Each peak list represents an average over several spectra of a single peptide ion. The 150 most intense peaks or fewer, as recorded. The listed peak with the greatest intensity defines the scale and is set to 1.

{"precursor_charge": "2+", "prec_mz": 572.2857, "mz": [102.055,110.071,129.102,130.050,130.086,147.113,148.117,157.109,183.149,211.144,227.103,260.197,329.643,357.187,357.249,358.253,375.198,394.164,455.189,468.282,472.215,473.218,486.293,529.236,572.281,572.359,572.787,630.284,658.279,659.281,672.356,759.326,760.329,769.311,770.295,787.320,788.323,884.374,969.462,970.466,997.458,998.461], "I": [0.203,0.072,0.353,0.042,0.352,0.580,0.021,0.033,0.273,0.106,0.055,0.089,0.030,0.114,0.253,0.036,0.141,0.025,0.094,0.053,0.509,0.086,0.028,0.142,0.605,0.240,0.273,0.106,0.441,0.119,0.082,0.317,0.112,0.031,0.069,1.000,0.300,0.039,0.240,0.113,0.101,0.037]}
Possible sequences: {"RAEN(deam)GEEPIK": "near certain, 99%"}
Mods: deamidation on N4 | Source protein: Septum site-determining protein MinD (minD, P0AEZ3) | Residues: 166-175 | Organism: Escherichia coli
Peak annotations:
ion	m/z
y1	147.113
y2	260.197
y3	357.249
y4	486.293
y6	672.356
b3	357.187
b4	472.215
b5	529.236
b6	658.279
b6^2+	329.643
b7	787.320
b7^2+	394.164
b8	884.374
b9	997.458
y1-H2O	129.102
y1-NH3	130.086
y4-H2O	468.282
b4-NH3	455.189
b7-H2O	769.311
b7-NH3	770.295
a6	630.284
a7	759.326
a9	969.462
p^2+	572.281
int PI-CO	183.149
int PI	211.144
int EP	227.103
imm. E	102.055
y1 isotope	148.117
y3 isotope	358.253
b4 isotope	473.218
p^2+ isotope	572.787
b6 isotope	659.281
a7 isotope	760.329
b7 isotope	788.323
a9 isotope	970.466
b9 isotope	998.461

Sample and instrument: Sample species: Escherichia coli. MS/MS fragmentation: HCD.